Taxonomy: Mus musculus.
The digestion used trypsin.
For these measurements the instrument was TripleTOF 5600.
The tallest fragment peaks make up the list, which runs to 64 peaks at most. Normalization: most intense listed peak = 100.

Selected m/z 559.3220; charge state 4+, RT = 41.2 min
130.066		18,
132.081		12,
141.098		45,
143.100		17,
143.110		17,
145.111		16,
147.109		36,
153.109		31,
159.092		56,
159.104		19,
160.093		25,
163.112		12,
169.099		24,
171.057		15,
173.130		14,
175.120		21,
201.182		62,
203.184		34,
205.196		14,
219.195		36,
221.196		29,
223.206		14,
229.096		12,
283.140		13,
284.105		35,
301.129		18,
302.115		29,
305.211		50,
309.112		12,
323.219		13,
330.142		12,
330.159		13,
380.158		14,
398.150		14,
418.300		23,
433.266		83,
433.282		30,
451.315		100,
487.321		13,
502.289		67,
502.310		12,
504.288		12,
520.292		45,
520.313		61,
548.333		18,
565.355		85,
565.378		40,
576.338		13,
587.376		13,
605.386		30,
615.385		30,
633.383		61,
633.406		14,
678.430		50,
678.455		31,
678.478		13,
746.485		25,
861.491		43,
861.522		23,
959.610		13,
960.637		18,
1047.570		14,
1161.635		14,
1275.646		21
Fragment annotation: y1 +K[iTRAQ8plex] = 451.315 | y2 +N = 565.355 | y3 +I = 678.455 | y6 +PAI = 959.610 | b1 +[iTRAQ8plex]-Q = 433.266 | b2 +S = 520.313 | b3 +L = 633.383 | b4 +I = 746.485 | b5 +D = 861.491 | b6 +W = 1047.570 | b7 +N = 1161.635 | b8 +N = 1275.646 | y2-NH3 = 548.333 | b2-H2O = 502.289 | b3-H2O = 615.385 | a3 = 605.386 | int(NPA) = 283.140 | int(WN) = 301.129 | Imm-W = 159.092 | whole tag = 305.211
Call: [iTRAQ8plex]-QSLIDWNNPAIINK[iTRAQ8plex]
Conf.: 99%
Mods: an iTRAQ 8-plex tag on the N-terminus and an iTRAQ 8-plex tag on K14
Molecular formula: C87[13C]14H164N26[15N]2O28
Intensity explained: 46%
Cleavages seen: 11 of 13
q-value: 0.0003
Organism: Mus musculus
Stretches of unproven order: P9-I11